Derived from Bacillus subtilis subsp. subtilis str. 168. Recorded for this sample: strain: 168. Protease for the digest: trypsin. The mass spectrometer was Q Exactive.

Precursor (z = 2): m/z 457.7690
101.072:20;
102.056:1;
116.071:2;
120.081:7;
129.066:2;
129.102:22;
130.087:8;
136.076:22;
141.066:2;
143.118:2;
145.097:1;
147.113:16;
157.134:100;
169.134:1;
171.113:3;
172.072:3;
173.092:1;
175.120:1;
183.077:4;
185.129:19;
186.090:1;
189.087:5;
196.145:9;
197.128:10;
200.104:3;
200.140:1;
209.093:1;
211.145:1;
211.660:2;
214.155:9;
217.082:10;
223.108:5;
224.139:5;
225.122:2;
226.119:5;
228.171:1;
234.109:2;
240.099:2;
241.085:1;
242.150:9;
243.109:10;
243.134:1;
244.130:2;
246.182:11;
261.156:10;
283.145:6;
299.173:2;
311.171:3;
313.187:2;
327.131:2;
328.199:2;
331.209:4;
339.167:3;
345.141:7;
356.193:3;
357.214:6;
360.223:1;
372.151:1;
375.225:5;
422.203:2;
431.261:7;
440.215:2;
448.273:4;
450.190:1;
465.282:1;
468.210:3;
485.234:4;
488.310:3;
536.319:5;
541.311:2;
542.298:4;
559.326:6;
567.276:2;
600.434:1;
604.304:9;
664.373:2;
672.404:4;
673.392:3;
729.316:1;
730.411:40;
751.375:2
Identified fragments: 102.056: imm(E); 129.102: y1-H2O; 130.087: y1-NH3; 143.118: int. IG-CO; 147.113: y1; 157.134: a2; 171.113: int. IG; 172.072: int. GN; 185.129: b2; 214.155: a3; 224.139: b3-H2O; 225.122: int. LE-H2O; 228.171: y2-H2O; 242.150: b3; 243.109: int. GNA; 243.134: int. LE; 246.182: y2; 299.173: int. NAL; 328.199: a4; 339.167: b4-NH3; 356.193: b4; 357.214: y3-H2O; 375.225: y3; 488.310: y4; 673.392: y6; 730.411: y7
Candidate: AIGNALEVK
Confidence: 99%
PTMs: none
Elemental formula: C40H71N11O13
Calculated monoisotopic mass: 913.5233 Da
Precursor error: +0.2 ppm
Matched intensity: 56%
Cleavages seen: 7 of 8
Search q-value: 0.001
Protein match: Pyrimidine-nucleoside phosphorylase (pdp, P39142)
Taxon: Bacillus subtilis
Precursor neutral mass: 913.523 Da
Termini: one end was not made by the enzyme